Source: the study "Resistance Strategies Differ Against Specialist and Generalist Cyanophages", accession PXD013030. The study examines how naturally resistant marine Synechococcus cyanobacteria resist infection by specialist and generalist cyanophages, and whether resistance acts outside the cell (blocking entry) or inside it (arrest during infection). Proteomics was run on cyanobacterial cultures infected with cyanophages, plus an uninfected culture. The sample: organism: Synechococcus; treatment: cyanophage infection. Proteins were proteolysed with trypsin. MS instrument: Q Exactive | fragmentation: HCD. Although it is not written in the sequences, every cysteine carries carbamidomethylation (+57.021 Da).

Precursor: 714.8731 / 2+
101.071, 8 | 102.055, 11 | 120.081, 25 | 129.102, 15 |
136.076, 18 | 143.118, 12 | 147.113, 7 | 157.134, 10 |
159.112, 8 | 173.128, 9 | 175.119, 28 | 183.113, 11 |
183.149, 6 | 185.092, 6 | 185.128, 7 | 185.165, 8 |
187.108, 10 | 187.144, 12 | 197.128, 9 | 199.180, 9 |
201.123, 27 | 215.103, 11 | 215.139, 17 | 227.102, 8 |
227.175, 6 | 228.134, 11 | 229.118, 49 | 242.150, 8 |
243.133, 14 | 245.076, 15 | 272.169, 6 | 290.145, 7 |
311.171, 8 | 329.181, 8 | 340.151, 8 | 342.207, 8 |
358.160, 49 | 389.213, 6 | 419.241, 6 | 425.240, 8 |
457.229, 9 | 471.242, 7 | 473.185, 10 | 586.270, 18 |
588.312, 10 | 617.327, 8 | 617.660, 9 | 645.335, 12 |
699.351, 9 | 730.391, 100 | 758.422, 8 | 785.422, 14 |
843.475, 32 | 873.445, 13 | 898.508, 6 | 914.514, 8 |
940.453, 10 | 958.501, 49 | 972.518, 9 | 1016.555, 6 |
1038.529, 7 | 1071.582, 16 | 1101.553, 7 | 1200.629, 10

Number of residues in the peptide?
12 residues.

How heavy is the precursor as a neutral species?
1427.732 Da. Working: subtract the proton mass 1.00728 from the m/z, then multiply by 2.

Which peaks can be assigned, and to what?
* 175.119 = y1 +R
* 290.145 = y2 +D
* 389.213 = y3 +V
* 730.391 = y6 +PLM
* 843.475 = y7 +L
* 958.501 = y8 +D
* 1071.582 = y9 +L
* 1200.629 = y10 +E
* 229.118 = b2 +LD
* 358.160 = b3 +E
* 471.242 = b4 +L
* 586.270 = b5 +D
* 699.351 = b6 +L
* 340.151 = b3-H2O
* 201.123 = a2
* 187.108 = internal VD-CO
* 215.103 = internal VD
* 215.139 = internal EL-CO
* 243.133 = internal EL
* 245.076 = internal DE
* 473.185 = internal DELD
* 102.055 = immonium E

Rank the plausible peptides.
#1 LDELDLPLMVDR [almost certain, 99%]

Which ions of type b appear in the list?
b2, b3, b4, b5 and b6.

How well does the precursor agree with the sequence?
Since the calculated m/z is 714.8738, the error works out to -1.0 ppm.